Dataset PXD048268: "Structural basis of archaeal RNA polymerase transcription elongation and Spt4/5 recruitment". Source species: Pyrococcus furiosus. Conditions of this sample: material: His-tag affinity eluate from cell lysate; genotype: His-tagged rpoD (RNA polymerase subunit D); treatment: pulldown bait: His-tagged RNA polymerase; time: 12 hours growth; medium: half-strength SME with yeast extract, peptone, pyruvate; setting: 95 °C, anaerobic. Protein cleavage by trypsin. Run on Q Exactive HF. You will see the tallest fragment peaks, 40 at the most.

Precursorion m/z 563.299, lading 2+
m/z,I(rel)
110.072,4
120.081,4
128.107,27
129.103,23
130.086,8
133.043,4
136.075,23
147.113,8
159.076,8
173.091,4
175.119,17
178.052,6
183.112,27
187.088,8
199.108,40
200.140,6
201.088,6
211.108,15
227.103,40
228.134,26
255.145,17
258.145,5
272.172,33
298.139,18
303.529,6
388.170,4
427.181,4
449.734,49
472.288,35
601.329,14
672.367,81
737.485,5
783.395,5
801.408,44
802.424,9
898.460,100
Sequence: INPEAESIPR (0.99)
Calculated mass: 1124.5826 Da
Bond coverage: 7 of 9
Annotated peaks: 898.460 [y8], 672.367 [y6], 449.734 [y8++], 801.408 [y7], 227.103 [PE internal], 199.108 [PE-CO internal], 472.288 [y4], 272.172 [y2], 228.134 [b2], 298.139 [PEA internal], 255.145 [y2-NH3], 175.119 [y1], 211.108 [b2-NH3], 601.329 [y5], 200.140 [a2], 201.088 [EA internal], 783.395 [y7-H2O], 173.091 [EA-CO internal], 427.181 [PEAE internal]